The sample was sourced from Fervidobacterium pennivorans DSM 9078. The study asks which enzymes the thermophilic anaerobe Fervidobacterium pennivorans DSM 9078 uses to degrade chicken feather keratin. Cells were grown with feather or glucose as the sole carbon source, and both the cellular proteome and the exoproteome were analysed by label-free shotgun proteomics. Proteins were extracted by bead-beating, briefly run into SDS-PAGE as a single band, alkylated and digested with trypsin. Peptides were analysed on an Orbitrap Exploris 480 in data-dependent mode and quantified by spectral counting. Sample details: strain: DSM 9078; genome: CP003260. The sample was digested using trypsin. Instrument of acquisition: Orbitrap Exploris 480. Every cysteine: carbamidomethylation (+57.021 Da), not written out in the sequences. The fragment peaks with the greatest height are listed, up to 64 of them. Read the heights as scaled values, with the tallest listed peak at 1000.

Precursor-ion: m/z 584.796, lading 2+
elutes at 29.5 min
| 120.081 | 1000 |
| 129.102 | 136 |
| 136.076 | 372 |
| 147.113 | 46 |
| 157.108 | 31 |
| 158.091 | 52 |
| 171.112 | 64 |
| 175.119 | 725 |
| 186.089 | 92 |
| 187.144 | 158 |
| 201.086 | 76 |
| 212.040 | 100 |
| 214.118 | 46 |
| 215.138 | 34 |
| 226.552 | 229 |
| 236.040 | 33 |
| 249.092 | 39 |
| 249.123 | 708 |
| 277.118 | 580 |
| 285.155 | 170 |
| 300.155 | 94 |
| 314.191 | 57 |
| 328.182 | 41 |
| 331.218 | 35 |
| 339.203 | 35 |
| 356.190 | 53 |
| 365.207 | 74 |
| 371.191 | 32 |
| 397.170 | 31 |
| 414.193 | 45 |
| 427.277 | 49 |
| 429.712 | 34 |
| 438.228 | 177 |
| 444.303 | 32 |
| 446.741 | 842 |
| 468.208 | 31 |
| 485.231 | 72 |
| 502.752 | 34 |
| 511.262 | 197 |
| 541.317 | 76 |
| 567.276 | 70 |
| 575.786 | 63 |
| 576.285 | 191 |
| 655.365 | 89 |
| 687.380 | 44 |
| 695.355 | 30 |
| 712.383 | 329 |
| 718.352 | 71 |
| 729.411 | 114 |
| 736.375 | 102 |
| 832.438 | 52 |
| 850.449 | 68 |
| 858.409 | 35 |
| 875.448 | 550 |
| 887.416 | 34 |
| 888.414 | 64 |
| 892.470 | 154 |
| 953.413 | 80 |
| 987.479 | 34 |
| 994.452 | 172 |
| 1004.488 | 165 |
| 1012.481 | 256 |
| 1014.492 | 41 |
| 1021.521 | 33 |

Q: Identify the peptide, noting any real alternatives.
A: FEYGNNIRR, probability 99%

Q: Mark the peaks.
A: 120.081 [imm(F)], 136.076 [imm(Y)], 157.108 [y1-H2O], 158.091 [y1-NH3], 175.119 [y1], 249.123 [a2], 277.118 [b2], 314.191 [y2-NH3], 328.182 [y5-NH3++], 331.218 [y2], 365.207 [y6++], 427.277 [y3-NH3], 438.228 [y7-NH3++], 444.303 [y3], 446.741 [y7++], 502.752 [y8-NH3++], 511.262 [y8++], 541.317 [y4-NH3], 575.786 [p-H2O++], 576.285 [p-NH3++], 655.365 [y5-NH3], 712.383 [y6-NH3], 729.411 [y6], 875.448 [y7-NH3], 892.470 [y7], 1004.488 [y8-NH3], 1021.521 [y8]

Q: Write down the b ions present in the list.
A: b2.

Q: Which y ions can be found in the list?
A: y1, y2, y3, y6, y7 and y8.